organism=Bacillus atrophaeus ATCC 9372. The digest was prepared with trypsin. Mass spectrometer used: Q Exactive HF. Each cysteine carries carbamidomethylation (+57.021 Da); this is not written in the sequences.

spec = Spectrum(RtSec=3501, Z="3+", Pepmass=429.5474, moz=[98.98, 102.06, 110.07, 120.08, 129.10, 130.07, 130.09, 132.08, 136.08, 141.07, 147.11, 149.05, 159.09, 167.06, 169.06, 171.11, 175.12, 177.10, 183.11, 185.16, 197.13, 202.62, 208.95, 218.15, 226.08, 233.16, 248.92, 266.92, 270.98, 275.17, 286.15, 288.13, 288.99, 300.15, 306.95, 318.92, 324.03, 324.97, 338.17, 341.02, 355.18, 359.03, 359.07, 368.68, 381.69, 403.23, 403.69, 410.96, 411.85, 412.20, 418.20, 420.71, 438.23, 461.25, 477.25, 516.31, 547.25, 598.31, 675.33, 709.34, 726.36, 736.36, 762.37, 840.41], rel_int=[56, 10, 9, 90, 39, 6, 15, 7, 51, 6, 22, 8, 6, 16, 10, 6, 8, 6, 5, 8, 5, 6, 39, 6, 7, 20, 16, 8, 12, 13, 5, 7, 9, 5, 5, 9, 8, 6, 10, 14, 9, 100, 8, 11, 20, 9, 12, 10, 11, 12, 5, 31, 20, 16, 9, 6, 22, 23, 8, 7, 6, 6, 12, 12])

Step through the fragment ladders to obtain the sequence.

The precursor has m/z 429.5474 and charge 3+, which gives a neutral mass of 1285.620 Da.

y series, C-terminal end first, starting from the mass of water plus a proton (19.018):
y1 147.11: +128.09 = K
y2 218.15: +71.04 = A
y3 275.17: +57.02 = G
y4 461.25: +186.08 = W
y5 598.31: +137.06 = H
y6 726.36: +128.05 = Q
y7 840.41: +114.05 = N
Interval from the last y ion to the full peptide (MH+): 446.22 = an unread stretch

Sequence with mass gaps: {446.22}NQHWGAK.

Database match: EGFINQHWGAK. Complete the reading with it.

The gap of 446.22 is EGFI, calculated 446.217.
Whole peptide: calculated 1285.620 Da, measured 1285.620.

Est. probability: 99%
Fragment annotation: 102.06 is a1 | 110.07 is immonium H | 120.08 is immonium F | 129.10 is y1-H2O | 130.09 is y1-NH3 | 147.11 is y1 | 159.09 is immonium W | 169.06 is b2-H2O | 218.15 is y2 | 275.17 is y3 | 355.18 is y6-NH3^2 | 412.20 is y7-NH3^2 | 420.71 is y7^2 | 461.25 is y4 | 477.25 is y8^2 | 598.31 is y5 | 709.34 is y6-NH3 | 726.36 is y6 | 840.41 is y7